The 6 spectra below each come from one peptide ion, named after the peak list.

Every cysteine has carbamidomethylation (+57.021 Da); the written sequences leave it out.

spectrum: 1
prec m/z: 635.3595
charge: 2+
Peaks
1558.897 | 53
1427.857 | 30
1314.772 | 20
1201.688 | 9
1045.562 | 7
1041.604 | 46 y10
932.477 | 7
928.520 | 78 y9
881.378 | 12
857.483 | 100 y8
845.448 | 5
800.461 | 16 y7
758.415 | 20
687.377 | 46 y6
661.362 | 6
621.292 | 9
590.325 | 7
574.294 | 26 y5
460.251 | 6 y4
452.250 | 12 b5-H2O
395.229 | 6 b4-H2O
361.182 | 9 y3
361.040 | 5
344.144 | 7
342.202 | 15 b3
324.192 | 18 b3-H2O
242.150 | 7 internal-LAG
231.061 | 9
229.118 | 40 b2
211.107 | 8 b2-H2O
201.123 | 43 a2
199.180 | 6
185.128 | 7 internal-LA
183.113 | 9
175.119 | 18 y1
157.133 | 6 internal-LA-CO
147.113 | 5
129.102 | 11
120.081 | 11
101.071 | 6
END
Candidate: EVLAGLLNVADR
Confidence: very strong
Measured neutral mass: 1268.704 Da

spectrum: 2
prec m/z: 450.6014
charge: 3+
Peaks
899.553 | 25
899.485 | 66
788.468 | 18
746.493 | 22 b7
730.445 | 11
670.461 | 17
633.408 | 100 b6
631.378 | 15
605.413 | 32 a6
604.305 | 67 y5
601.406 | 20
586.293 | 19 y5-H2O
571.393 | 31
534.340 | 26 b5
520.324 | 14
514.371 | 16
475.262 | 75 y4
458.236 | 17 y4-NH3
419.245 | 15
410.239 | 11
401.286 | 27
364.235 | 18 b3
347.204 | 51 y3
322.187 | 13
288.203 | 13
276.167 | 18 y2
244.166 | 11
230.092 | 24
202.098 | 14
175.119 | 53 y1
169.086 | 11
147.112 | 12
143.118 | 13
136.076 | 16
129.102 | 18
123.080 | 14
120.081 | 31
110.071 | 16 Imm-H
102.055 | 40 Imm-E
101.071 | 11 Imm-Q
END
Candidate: LLHLGVIEQATR
Confidence: very strong
Measured neutral mass: 1348.782 Da

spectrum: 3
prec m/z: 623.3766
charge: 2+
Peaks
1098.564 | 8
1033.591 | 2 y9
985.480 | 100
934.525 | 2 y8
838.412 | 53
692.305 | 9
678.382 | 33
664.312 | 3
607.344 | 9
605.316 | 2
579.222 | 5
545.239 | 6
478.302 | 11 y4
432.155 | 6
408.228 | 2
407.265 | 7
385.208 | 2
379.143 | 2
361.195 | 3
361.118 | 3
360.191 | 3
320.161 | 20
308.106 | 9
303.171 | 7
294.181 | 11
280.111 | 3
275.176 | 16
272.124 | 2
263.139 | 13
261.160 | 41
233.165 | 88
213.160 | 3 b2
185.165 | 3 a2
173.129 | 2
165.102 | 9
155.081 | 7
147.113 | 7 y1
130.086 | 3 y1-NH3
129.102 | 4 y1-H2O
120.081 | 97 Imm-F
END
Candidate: VLVLLDDFAIK
Confidence: strong
Measured neutral mass: 1244.739 Da

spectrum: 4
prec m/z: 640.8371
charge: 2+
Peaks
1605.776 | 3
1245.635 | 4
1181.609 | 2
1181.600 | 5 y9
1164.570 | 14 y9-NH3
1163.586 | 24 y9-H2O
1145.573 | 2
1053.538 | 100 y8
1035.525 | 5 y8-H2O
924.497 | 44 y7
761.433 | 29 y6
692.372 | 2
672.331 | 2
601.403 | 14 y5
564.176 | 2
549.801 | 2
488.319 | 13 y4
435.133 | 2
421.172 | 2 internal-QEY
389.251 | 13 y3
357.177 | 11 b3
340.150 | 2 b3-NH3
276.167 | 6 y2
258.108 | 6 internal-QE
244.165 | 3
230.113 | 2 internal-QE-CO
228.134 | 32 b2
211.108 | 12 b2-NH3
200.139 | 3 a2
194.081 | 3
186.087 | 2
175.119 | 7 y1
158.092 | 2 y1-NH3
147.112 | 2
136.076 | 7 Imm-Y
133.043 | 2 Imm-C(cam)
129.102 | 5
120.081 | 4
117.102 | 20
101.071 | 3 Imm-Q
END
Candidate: VQEYCLVLTR
Confidence: very strong
Measured neutral mass: 1279.660 Da

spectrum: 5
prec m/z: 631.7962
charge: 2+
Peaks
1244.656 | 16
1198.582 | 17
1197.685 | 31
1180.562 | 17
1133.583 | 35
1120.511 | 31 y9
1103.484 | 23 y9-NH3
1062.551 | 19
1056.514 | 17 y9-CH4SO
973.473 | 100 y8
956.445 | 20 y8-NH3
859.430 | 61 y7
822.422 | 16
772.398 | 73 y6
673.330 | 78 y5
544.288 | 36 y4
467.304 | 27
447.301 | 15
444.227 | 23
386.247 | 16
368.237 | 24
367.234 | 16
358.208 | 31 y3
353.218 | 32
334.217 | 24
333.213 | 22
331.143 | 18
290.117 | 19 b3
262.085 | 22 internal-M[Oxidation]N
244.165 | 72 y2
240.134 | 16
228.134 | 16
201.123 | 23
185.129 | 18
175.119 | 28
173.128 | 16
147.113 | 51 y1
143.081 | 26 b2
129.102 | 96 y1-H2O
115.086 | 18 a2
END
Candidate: AAM[Oxidation]NSVEWNPK
Confidence: very strong
Measured neutral mass: 1261.578 Da

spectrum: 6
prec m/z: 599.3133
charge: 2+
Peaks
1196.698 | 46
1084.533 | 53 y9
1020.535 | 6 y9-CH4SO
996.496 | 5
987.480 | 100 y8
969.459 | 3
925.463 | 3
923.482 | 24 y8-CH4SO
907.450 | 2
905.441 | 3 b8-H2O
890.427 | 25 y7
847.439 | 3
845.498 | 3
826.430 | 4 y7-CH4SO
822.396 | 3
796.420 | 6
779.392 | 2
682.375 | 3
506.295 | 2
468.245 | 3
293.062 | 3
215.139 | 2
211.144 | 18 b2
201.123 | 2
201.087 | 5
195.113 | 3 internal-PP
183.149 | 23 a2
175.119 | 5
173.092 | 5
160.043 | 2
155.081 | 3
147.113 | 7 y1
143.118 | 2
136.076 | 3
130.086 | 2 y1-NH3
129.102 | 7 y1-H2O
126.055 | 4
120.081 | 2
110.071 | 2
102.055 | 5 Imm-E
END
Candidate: LPPPEIM[Oxidation]EQK
Confidence: strong
Measured neutral mass: 1196.612 Da

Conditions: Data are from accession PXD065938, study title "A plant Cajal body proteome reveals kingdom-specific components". The sample was sourced from Nicotiana benthamiana. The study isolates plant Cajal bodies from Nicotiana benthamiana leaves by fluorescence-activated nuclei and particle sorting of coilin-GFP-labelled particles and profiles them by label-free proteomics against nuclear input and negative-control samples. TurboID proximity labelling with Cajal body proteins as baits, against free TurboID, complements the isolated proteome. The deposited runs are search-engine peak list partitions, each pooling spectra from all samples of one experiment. Protease used: trypsin. The peak lists were processed by MaxQuant, which moves fragments of known charge to their 1+ m/z.